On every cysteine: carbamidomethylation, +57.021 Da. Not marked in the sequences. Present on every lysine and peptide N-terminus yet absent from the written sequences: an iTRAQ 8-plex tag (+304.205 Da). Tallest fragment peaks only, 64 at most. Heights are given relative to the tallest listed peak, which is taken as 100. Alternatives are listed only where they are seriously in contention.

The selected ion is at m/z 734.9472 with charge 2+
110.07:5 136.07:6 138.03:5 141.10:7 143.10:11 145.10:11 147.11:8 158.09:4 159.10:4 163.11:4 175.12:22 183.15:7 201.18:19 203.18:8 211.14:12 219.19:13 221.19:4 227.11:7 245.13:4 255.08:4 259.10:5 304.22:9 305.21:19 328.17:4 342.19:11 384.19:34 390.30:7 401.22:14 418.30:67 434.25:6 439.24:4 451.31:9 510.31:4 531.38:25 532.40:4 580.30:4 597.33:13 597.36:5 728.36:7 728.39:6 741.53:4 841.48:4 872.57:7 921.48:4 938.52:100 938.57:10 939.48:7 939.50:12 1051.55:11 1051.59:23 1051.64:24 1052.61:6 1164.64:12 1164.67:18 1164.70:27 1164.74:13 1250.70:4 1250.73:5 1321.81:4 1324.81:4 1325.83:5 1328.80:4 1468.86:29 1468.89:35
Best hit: IIPLMPVPER [99%]
Molecular formula: C61[13C]7H117N16[15N]O16S
Mass error: +0.6 ppm
Share of listed intensity explained: 50%
Protein match: ATP-dependent Clp protease proteolytic subunit (Ahy_Scaffold1g107334, A0A444WVF1)
Location: 273-282
Taxon: Arachis hypogaea
Precursor neutral mass: 1467.880 Da
Residues whose order the peaks leave open: P3-L4, P6-V7, P8-E9
Assigned peaks: 175.12: y1, 305.21: cleaved tag, 328.17: int(MPV), 342.19: int(PLM), 384.19: y3-NH3, 390.30: a1, 401.22: y3, 418.30: b1, 531.38: b2, 580.30: y5-NH3, 597.33: y5, 728.36: y6, 741.53: b4, 872.57: b5, 921.48: y8-NH3, 938.52: y8, 1051.59: y9, 1468.89: precursor

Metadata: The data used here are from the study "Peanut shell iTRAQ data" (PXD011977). The analysed material came from Arachis hypogaea. Sample details: run type: fraction series; material: shell; extract: high-pH reversed-phase peptide fraction; itraq channels: mixed treatment conditions. Digestion: trypsin. Instrument = TripleTOF 5600.